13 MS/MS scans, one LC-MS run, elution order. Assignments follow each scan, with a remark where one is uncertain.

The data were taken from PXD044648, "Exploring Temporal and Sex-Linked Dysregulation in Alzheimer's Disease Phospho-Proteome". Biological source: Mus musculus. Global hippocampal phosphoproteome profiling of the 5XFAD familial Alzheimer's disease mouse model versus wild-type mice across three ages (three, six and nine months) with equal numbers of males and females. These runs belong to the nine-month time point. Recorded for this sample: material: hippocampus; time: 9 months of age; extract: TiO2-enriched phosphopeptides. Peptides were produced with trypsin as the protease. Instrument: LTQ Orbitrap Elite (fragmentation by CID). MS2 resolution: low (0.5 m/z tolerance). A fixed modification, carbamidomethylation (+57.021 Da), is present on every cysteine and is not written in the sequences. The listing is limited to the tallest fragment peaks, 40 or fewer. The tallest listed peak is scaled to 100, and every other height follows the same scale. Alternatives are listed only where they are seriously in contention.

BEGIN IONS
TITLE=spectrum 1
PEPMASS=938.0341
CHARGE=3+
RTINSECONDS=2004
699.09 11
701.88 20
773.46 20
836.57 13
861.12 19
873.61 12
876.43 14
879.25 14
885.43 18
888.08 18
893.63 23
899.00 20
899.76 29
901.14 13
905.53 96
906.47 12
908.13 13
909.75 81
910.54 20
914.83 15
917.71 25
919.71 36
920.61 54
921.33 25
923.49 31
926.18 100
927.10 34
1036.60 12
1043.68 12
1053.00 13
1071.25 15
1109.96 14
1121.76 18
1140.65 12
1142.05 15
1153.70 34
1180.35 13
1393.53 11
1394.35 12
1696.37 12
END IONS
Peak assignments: 773.46: y17²⁺, 836.57: y19-H2O²⁺, 885.43: y9, 905.53: precursor-H3PO4³⁺, 917.71: y21²⁺, 920.61: b24²⁺, 1036.60: b27²⁺, 1180.35: b16, 1393.53: b19-H2O
Proposed sequence: GGGGNSSSSGSGSGSGSGSPSTGSSGSSSS[Phospho]PGAR (35%); or GGGGNSSSSGSGSGSGSGSPSTGSSGSSS[Phospho]SPGAR (10%); or GGGGNSSSSGSGSGSGSGSPSTGSSGSS[Phospho]SSPGAR (5%); or GGGGNSSSSGSGSGSGSGSPSTGSSGS[Phospho]SSSPGAR (5%)
Positional isomers that this scan does not fully resolve.

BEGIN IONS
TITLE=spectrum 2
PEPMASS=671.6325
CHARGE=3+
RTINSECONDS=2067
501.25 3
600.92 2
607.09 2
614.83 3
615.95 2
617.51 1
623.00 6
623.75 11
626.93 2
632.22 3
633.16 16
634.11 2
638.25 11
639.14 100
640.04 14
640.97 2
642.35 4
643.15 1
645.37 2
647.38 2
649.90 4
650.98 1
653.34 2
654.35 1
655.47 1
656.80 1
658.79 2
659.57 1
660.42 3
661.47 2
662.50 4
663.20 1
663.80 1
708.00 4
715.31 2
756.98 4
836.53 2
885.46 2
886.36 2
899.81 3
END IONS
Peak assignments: 501.25: y4, 639.14: precursor-H3PO4³⁺, 708.00: b13-H3PO4²⁺, 756.98: b13²⁺
Proposed sequence: REGKEDEAS[Phospho]TDVDEKPK (60%); or REGKEDEAST[Phospho]DVDEKPK (30%)
Positional isomers that this scan does not fully resolve.
From protein: Monocarboxylate transporter 1 (Slc16a1, P53986)

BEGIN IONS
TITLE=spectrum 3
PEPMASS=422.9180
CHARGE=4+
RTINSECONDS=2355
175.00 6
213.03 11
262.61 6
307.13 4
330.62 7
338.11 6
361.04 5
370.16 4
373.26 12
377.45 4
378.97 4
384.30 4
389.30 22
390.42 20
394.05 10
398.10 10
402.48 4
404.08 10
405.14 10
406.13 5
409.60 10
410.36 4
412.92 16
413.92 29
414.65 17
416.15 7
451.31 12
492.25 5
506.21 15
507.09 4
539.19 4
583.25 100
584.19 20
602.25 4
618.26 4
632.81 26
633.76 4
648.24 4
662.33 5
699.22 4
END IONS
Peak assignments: 175.00: y1, 213.03: y3²⁺, 262.61: y4²⁺, 338.11: y2, 389.30: b10³⁺, 405.14: b6²⁺, 451.31: b12³⁺, 506.21: b8²⁺ or y4-H2O, 583.25: b10²⁺, 632.81: b11²⁺, 662.33: b5
Proposed sequence: Y[Phospho]HGHSM[Oxidation]SDPGVSYR (75%); or YHGHS[Phospho]M[Oxidation]SDPGVSYR (15%); or YHGHSM[Oxidation]S[Phospho]DPGVSYR (5%)
Positional isomers that this scan does not fully resolve.
From protein: Pyruvate dehydrogenase E1 component subunit alpha, somatic form, mitochondrial (Pdha1, P35486)

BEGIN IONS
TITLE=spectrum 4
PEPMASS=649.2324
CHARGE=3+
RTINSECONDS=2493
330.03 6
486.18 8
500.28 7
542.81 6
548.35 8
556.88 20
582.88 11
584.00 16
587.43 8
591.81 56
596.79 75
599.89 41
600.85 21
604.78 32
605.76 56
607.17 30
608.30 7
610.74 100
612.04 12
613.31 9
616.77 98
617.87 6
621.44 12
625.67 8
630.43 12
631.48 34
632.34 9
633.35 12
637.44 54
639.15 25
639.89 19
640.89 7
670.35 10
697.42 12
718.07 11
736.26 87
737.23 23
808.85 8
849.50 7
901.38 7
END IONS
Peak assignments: 500.28: b9-H3PO4²⁺, 556.88: b10-H3PO4²⁺, 596.79: b10-H2O²⁺, 605.76: b10²⁺, 607.17: y5, 608.30: y5+i, 616.77: precursor-H3PO4³⁺, 621.44: b11-H3PO4²⁺, 670.35: b11²⁺, 736.26: y6, 737.23: y6+i, 849.50: y7
Proposed sequence: ES[Phospho]S[Phospho]ESTNTTIEDEDTK (15%); or ESS[Phospho]ES[Phospho]TNTTIEDEDTK (15%); or ES[Phospho]SES[Phospho]TNTTIEDEDTK (15%); or ESS[Phospho]ESTNT[Phospho]TIEDEDTK (5%)
Positional isomers that this scan does not fully resolve.

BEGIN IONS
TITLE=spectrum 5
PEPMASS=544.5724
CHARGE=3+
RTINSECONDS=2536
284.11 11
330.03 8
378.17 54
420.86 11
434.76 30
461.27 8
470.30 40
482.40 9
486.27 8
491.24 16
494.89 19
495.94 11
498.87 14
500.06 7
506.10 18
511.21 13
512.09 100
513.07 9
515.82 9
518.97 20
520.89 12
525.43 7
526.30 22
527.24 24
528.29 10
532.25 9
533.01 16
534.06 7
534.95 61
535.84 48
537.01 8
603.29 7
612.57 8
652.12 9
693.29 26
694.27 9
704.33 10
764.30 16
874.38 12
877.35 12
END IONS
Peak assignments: 378.17: b5²⁺, 434.76: b6²⁺, 461.27: b7-H2O²⁺, 470.30: b7²⁺, 498.87: b8²⁺, 512.09: precursor-H3PO4³⁺, 612.57: b10²⁺, 693.29: y6, 764.30: y7, 877.35: y8
Proposed sequence: RRS[Phospho]CDLAGVETCK (99%)
Mods: phosphorylation on S3 | Monoisotopic mass: 1630.6957 Da | Cleavages seen: 5 of 12 | From protein: Leucine carboxyl methyltransferase 1 (Lcmt1, A2RTH5) | Stretches of unproven order: R1-D5, V9-E10, T11-K13

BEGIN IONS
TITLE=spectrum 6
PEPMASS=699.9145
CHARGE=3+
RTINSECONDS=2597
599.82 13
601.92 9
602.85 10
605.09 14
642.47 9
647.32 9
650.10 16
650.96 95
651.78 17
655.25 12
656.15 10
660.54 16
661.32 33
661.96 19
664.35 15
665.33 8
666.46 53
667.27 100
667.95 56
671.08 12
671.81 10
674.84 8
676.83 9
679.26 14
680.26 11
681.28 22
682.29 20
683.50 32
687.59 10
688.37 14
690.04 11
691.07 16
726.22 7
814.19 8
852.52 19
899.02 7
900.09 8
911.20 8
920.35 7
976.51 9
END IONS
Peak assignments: 602.85: b11-H3PO4²⁺, 647.32: b6, 667.27: precursor-H3PO4³⁺, 681.28: y5, 726.22: y11²⁺, 814.19: b7, 911.20: y7, 976.51: b16²⁺
Proposed sequence: SLDSDES[Phospho]EDEDDDYQQK (60%); or S[Phospho]LDSDESEDEDDDYQQK (15%); or SLDS[Phospho]DESEDEDDDYQQK (15%)
Positional isomers that this scan does not fully resolve.
From protein: 28 kDa heat- and acid-stable phosphoprotein (Pdap1, Q3UHX2)

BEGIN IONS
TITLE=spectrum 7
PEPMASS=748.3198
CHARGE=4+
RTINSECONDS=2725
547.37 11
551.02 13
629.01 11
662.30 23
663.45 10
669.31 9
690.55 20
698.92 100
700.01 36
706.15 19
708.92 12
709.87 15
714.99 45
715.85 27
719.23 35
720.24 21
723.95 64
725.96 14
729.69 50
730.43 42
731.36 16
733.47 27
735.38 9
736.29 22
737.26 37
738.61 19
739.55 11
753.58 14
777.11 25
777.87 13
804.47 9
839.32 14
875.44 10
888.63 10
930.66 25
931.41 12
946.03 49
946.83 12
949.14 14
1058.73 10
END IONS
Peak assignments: 547.37: y5, 551.02: y11²⁺, 662.30: y6, 663.45: y6+i, 669.31: b13²⁺, 698.92: y13²⁺, 723.95: precursor-H3PO4⁴⁺, 729.69: b20³⁺, 733.47: y7 or b14²⁺, 804.47: y8, 875.44: y9, 1058.73: b19²⁺
Proposed sequence: KAEGAGTEEEGT[Phospho]PKES[Phospho]EPQAAADATEVK (40%); or KAEGAGT[Phospho]EEEGT[Phospho]PKESEPQAAADATEVK (30%); or KAEGAGT[Phospho]EEEGTPKES[Phospho]EPQAAADATEVK (15%)
Positional isomers that this scan does not fully resolve.
From protein: Brain acid soluble protein 1 (Basp1, Q91XV3)

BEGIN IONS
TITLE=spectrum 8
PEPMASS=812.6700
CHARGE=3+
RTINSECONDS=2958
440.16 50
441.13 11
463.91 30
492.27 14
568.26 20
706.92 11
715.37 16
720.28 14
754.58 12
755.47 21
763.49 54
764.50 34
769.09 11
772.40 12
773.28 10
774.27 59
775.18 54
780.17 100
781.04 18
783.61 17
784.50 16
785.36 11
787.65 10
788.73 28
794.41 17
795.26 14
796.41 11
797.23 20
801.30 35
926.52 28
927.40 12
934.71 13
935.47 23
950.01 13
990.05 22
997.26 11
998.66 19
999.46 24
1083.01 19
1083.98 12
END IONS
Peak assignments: 440.16: y4, 441.13: y4+i, 463.91: y9²⁺, 492.27: y10²⁺, 568.26: y5, 706.92: b18-H3PO4²⁺, 715.37: y6, 720.28: y18²⁺, 755.47: b19-H3PO4²⁺ or y7-NH3, 772.40: y7, 780.17: precursor-H3PO4³⁺, 926.52: y9, 927.40: y9+i, 934.71: b22²⁺ or y22²⁺, 950.01: b23-H3PO4²⁺, 990.05: b23-H2O²⁺, 997.26: b9, 998.66: b24-H3PO4²⁺ or b23²⁺, 1083.01: b25²⁺
Proposed sequence: [Acetyl]-ADGDS[Phospho]GSERGGGGGGGGGPGGFQPAPR (60%); or [Acetyl]-ADGDSGS[Phospho]ERGGGGGGGGGPGGFQPAPR (30%)
Positional isomers that this scan does not fully resolve.
From protein: Transcriptional regulator protein Pur-beta (Purb, O35295)

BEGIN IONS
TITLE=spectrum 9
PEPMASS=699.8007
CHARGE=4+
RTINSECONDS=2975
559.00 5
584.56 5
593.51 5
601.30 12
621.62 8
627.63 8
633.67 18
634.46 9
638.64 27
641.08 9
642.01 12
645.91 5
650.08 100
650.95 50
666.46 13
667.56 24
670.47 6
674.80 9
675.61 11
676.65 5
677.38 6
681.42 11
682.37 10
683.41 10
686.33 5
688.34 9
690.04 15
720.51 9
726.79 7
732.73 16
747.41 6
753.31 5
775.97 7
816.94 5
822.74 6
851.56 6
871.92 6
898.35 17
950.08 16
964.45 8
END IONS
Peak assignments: 601.30: b6, 645.91: y14-H3PO4²⁺, 675.61: precursor-H3PO4⁴⁺, 686.33: y6, 898.35: b9, 950.08: y20²⁺
Proposed sequence: EAAEAEPAEPSSPAAEAEGASASSTSS[Phospho]PK (30%); or EAAEAEPAEPSS[Phospho]PAAEAEGASASSTSSPK (10%); or EAAEAEPAEPSSPAAEAEGASASSTS[Phospho]SPK (5%); or EAAEAEPAEPSSPAAEAEGASASS[Phospho]TSSPK (5%)
Positional isomers that this scan does not fully resolve.

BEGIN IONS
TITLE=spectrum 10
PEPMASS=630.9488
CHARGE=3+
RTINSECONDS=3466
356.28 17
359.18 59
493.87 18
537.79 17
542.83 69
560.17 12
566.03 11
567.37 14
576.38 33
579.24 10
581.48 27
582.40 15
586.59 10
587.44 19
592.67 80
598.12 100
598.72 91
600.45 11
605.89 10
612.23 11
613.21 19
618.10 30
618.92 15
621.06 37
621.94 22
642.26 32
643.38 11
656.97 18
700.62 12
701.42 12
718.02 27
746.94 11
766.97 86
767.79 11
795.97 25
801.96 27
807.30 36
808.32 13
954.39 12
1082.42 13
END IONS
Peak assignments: 359.18: y3, 493.87: y9-H3PO4²⁺, 542.83: y9²⁺, 576.38: b10-H3PO4²⁺, 579.24: b5, 592.67: y15³⁺, 598.12: precursor-H3PO4³⁺, 600.45: y10²⁺, 642.26: y6, 643.38: y6+i, 656.97: y11²⁺, 718.02: b13-H3PO4²⁺, 746.94: y13-H3PO4²⁺, 766.97: b13²⁺, 795.97: y13²⁺, 807.30: b7, 808.32: b7+i, 954.39: b8, 1082.42: b9
Proposed sequence: DGKYDLDFKS[Phospho]PADPSR (99%)
Mods: phosphorylation on S10 | Monoisotopic mass: 1889.8197 Da | Cleavages seen: 9 of 15 | From protein: Gamma-enolase (Eno2, P17183) | Stretches of unproven order: G2-K3, Y4-D5, P11-D13, P14-R16

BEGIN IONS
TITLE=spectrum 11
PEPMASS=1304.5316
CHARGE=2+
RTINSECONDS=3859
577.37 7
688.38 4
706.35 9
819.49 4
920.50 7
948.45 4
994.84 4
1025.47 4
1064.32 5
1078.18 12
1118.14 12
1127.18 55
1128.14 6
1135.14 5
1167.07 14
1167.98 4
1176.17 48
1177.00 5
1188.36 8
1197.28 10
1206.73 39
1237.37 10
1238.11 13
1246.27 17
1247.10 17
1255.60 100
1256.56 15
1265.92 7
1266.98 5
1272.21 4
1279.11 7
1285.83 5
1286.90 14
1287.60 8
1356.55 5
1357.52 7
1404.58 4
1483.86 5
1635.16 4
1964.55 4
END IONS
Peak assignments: 577.37: y5, 688.38: y6-H2O, 706.35: y6, 819.49: y7, 920.50: y8, 1127.18: y21-H3PO4²⁺, 1167.07: y21-H2O²⁺, 1176.17: y21²⁺, 1255.60: precursor-H3PO4²⁺
Proposed sequence: GSLPPAALES[Phospho]S[Phospho]DSTNTTIEDEDAK (15%); or GSLPPAALES[Phospho]SDS[Phospho]TNTTIEDEDAK (10%); or GSLPPAALESS[Phospho]DS[Phospho]TNTTIEDEDAK (10%); or GSLPPAALES[Phospho]SDSTNT[Phospho]TIEDEDAK (10%)
Positional isomers that this scan does not fully resolve.

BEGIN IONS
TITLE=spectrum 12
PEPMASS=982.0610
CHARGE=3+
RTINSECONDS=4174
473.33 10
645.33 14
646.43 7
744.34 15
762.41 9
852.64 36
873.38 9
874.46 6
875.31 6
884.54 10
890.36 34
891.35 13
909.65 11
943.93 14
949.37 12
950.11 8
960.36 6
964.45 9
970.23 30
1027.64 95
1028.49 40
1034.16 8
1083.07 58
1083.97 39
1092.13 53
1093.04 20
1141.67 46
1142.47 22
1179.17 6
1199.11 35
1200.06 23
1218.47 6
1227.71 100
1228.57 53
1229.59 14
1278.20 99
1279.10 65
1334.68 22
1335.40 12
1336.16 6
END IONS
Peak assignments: 473.33: b4-H2O, 645.33: b6-H2O, 646.43: b6-H2O+i, 744.34: b7-H2O, 762.41: b7, 852.64: y22³⁺, 873.38: b8-H2O, 874.46: b8-H2O+i, 890.36: y23³⁺, 949.37: precursor-H3PO4³⁺, 960.36: a9, 1027.64: y17²⁺, 1092.13: y18²⁺, 1141.67: y19²⁺, 1199.11: y20²⁺, 1218.47: y21-H2O²⁺, 1227.71: y21²⁺, 1278.20: y22²⁺, 1334.68: y23²⁺
Proposed sequence: EFITGDVEPTDAESAWHS[Phospho]ENEEEDK (40%); or EFITGDVEPTDAES[Phospho]AWHSENEEEDK (30%); or EFITGDVEPT[Phospho]DAESAWHSENEEEDK (15%)
Positional isomers that this scan does not fully resolve.
From protein: Nucleosome assembly protein 1-like 4 (Nap1l4, Q78ZA7)

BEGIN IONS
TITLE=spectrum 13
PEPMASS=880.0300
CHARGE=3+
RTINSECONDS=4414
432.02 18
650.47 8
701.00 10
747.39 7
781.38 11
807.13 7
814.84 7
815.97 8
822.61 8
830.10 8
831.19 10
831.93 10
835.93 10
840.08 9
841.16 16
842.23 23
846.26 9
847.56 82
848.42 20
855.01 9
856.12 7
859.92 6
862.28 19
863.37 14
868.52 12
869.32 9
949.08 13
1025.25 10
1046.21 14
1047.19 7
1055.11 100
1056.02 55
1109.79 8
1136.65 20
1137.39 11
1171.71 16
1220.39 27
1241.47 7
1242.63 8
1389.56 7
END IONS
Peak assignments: 432.02: y7²⁺ or b4-H3PO4, 650.47: b11-H3PO4²⁺, 701.00: b12-H3PO4²⁺, 747.39: y6, 807.13: b13²⁺, 840.08: b14-H3PO4²⁺, 847.56: precursor-H3PO4³⁺, 862.28: y7, 949.08: y15²⁺, 1025.25: y8, 1055.11: y17²⁺, 1136.65: y18²⁺, 1220.39: y19²⁺, 1241.47: y10
Proposed sequence: AQS[Phospho]YPDNHQEFTDYDNPIFEK (90%); or AQSY[Phospho]PDNHQEFTDYDNPIFEK (5%)
Positional isomers that this scan does not fully resolve.
Mods: phosphorylation on S3 | Monoisotopic mass: 2637.0697 Da | Cleavages seen: 8 of 20 | From protein: Mitogen-activated protein kinase kinase kinase 2 (Map3k2, Q61083) | Stretches of unproven order: A1-Q2, P5-D6, N7-F11, T12-D13, N16-K21